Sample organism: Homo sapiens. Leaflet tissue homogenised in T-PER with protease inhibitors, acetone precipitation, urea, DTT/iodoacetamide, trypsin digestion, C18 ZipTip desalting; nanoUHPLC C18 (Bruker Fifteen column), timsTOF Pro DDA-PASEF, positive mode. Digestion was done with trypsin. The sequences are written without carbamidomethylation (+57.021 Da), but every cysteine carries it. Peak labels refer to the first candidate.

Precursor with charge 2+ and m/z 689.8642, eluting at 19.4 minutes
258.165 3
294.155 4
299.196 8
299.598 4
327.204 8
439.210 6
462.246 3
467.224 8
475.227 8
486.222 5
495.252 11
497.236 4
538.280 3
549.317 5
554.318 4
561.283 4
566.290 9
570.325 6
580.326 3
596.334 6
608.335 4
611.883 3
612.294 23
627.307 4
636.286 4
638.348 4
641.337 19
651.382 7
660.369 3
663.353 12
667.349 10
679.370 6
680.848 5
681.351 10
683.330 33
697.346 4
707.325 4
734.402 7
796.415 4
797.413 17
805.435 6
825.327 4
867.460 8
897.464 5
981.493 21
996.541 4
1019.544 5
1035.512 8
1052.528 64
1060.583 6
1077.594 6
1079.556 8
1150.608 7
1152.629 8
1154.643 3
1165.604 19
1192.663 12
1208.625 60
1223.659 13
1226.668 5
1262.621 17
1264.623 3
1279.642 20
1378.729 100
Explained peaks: y4 (612.29); y5 +A (683.33); y6 +L (796.42); y7 +A (867.46); y8 +N (981.49); y9 +A (1052.53); y11 +GV (1208.63); y12 +A (1279.64); b4 (327.20); b11 (1060.58); b12 +Y (1223.66); y9-NH3 (1035.51); y12-NH3 (1262.62); b6-NH3 (495.25); b7-NH3 (566.29); b8-NH3 (679.37); precursor-H2O++ (680.85); precursor-NH3++ (681.35); precursor (1378.73)
Top hit: VAGVANALAHRYH
Match probability: 90%
Theoretical neutral mass: 1377.7266 Da | Cleavage: one end was not made by the enzyme | Residues whose order the peaks leave open: G3-V4, H10-R11